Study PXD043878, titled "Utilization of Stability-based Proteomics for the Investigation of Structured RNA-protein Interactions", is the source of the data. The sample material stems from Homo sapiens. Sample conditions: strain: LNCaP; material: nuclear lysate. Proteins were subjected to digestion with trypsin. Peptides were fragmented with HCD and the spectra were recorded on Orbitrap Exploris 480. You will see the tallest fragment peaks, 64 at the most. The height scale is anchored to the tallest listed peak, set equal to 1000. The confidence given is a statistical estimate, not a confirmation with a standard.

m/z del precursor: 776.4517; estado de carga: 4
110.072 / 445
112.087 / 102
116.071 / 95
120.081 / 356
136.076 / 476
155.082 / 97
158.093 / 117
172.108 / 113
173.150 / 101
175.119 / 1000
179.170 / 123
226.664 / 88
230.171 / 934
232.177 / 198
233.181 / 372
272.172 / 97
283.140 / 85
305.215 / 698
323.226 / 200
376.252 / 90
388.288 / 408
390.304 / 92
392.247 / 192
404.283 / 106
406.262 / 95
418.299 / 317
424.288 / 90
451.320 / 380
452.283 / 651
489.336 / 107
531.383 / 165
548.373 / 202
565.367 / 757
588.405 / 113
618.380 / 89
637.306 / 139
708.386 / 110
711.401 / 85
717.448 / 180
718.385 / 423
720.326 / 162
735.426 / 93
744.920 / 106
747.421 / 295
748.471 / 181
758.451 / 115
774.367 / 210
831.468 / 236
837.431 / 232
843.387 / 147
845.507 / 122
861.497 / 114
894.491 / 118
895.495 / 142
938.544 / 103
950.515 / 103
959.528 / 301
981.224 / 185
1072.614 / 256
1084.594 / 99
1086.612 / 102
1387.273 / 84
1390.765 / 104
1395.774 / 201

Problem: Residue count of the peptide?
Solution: Length: 19 residues.

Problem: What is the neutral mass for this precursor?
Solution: Result 3101.778 Da; calc: (m/z − 1.00728) × 4.

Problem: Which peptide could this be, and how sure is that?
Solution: [TMTpro]-STTNELK[TMTpro]SEK[TMTpro]LQISTNLQR
Estimated probability: 0.99
Also possible: -

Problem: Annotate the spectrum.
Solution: 112.09 [R-NH3 immonium]; 158.09 [y1-NH3]; 175.12 [y1]; 305.22 [cleaved tag]; 392.25 [b1]; 708.39 [b4]; 718.39 [y6]; 735.43 [b8++]; 831.47 [y7]; 837.43 [b5]; 950.52 [b6]; 959.53 [y8]; 1072.61 [y9]

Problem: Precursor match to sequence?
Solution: Expected m/z 776.4539; deviation -2.9 ppm.

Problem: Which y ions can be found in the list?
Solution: y1, y6, y7, y8 and y9.

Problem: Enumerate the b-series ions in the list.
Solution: b1, b4, b5, b6 and b8.

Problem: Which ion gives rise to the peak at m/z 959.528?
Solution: m/z 959.528 is labelled y8, which refers to the last 8 residues (QISTNLQR), charge 1+.